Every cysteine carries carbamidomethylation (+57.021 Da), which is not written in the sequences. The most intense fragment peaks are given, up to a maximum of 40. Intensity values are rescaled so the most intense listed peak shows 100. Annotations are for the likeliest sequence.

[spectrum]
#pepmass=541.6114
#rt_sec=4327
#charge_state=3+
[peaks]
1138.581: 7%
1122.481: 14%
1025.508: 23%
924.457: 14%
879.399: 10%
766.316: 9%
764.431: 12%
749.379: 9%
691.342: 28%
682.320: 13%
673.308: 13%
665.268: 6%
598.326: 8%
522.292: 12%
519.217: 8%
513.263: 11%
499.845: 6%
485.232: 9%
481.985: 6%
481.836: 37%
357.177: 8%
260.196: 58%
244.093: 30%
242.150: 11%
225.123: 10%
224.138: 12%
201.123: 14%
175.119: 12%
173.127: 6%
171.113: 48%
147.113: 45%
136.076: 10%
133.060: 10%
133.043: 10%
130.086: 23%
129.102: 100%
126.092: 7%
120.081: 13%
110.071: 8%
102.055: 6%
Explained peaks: y1-H2O = 129.102, y2 = 260.196, y1 = 147.113, DQ internal = 244.093, y11++ = 691.342, y1-NH3 = 130.086, y8 = 1025.508, y7 = 924.457, b11-H2O++ = 673.308, b11++ = 682.320, Imm-F = 120.081, y6 = 764.431, y4 = 522.292, b2-H2O = 224.138, b2 = 242.150, y8++ = 513.263, b2-NH3 = 225.123, Imm-C(cam) = 133.043, b4 = 485.232, b3 = 357.177, b5 = 598.326, y9 = 1138.581
Peptide: [Acetyl]-AKDQLTCNKFDLK
Chance of being right: 99%
Chemical formula: C70H115N19O23S
Calculated monoisotopic mass: 1621.8134 Da
Error: -0.6 ppm
Bonds covered: 9 of 12
Source protein: Complement C3 (C3, P01024)
Protein positions: 1352-1364
Organism: Homo sapiens
Neutral mass: 1621.812 Da

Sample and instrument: Species of origin: Homo sapiens. Protease used: trypsin. These are HCD spectra.